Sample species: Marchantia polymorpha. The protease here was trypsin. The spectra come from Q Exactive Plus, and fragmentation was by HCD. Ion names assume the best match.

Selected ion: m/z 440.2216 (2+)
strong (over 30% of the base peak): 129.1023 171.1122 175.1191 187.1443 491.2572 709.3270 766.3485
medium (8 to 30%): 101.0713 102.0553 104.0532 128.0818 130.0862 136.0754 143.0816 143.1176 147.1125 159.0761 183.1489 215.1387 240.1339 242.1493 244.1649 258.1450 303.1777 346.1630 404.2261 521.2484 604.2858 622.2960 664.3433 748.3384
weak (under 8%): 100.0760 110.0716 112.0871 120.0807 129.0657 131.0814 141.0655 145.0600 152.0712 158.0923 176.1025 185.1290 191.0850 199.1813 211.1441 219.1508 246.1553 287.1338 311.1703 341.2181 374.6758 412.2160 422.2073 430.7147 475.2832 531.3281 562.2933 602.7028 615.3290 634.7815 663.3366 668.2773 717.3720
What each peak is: 175.1191 y_1 +R; 246.1553 y_2 +A; 303.1777 y_3 +G; 404.2261 y_4 +T; 491.2572 y_5 +S; 622.2960 y_6 +M; 709.3270 y_7 +S; 766.3485 y_8 +G; 171.1122 b_2 +IG; 258.1450 b_3 +S; 158.0923 y_1-NH3; 604.2858 y_6-H2O; 346.1630 y_7-H2O++; 748.3384 y_8-H2O; 374.6758 y_8-H2O++; 240.1339 b_3-H2O; 143.1176 a_2; 101.0713 GA-CO internal; 129.0657 GA internal; 131.0814 TG-CO internal; 141.0655 TG-H2O internal; 145.0600 GS internal; 159.0761 TG internal; 104.0532 immonium M; 112.0871 immonium R-NH3
Peptide: IGSMSTGAR
Probability correct: 0.99
Formula: C34H62N12O13S
Calculated mass: 878.4280 Da
Precursor mass error: +0.7 ppm
Share of listed intensity explained: 52%
Backbone bonds with an ion: 8 of 8
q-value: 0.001
Precursor neutral mass: 878.429 Da
Residues the ladder does not order: none